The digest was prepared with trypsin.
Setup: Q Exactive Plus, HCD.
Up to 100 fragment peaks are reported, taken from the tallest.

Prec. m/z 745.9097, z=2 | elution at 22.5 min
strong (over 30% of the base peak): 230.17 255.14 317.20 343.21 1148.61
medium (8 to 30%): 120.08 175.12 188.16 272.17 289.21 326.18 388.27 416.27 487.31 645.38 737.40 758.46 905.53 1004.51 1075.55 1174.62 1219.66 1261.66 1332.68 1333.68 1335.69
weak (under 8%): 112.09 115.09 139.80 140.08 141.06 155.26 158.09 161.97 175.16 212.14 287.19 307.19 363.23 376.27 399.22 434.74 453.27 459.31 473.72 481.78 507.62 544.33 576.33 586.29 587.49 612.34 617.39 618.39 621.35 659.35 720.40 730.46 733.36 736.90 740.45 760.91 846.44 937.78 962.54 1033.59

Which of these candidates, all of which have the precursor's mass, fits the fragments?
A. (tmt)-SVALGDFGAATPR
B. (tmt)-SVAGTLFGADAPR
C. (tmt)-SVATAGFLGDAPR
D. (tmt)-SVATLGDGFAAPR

B fits best.

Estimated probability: 0.99
Peak annotations:
mz,ion
343.21,y3
1148.61,b10
230.17,intact tag
317.20,b1
255.14,y2-NH3
175.12,y1
416.27,b2
758.46,b6
645.38,b5
272.17,y2
1075.55,y11
487.31,b3
1004.51,y10
120.08,imm(F)
388.27,a2
905.53,b7
1219.66,b11
737.40,p-NH3^2
289.21,a1
1174.62,y12
326.18,y3-NH3
736.90,p-H2O^2
544.33,b4
1033.59,b9
733.36,y7
586.29,y6
158.09,y1-NH3
962.54,b8
112.09,imm(R-NH3)
740.45,b6-H2O
459.31,a3
846.44,y8
730.46,a6